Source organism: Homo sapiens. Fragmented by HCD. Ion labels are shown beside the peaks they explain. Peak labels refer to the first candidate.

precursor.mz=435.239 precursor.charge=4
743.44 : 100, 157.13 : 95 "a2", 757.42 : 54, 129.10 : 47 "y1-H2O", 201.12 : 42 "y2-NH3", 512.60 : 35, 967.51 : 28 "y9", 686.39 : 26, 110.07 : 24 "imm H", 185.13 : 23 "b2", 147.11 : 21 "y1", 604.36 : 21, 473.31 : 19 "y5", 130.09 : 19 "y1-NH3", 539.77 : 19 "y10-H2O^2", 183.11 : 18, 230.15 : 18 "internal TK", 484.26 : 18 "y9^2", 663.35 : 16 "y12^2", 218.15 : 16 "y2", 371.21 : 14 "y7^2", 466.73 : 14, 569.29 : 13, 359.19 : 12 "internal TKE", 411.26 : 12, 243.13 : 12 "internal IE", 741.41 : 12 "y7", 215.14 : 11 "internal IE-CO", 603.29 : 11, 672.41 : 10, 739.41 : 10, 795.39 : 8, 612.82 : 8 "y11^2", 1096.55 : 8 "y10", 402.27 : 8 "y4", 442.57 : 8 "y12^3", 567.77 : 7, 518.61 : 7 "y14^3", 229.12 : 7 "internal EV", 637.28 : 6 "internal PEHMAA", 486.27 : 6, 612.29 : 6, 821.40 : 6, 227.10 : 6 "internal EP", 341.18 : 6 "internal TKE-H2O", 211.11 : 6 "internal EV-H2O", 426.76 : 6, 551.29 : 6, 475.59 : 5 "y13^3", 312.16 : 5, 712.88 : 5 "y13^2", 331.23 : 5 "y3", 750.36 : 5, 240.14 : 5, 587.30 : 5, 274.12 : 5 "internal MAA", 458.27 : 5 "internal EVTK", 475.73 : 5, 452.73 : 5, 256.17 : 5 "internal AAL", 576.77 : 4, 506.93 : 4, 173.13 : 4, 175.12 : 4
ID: AIEVTKEPEHMAALAK
Probability: 0.99
Lower-ranked matches: none
Chemical formula: C76H128N20O24S
Explained intensity: 58%
Protein: C-Jun-amino-terminal kinase-interacting protein 1 (MAPK8IP1, Q9UQF2)
Neutral mass: 1736.927 Da
Stretches of unproven order: A1-I2, P8-E9, H10-M11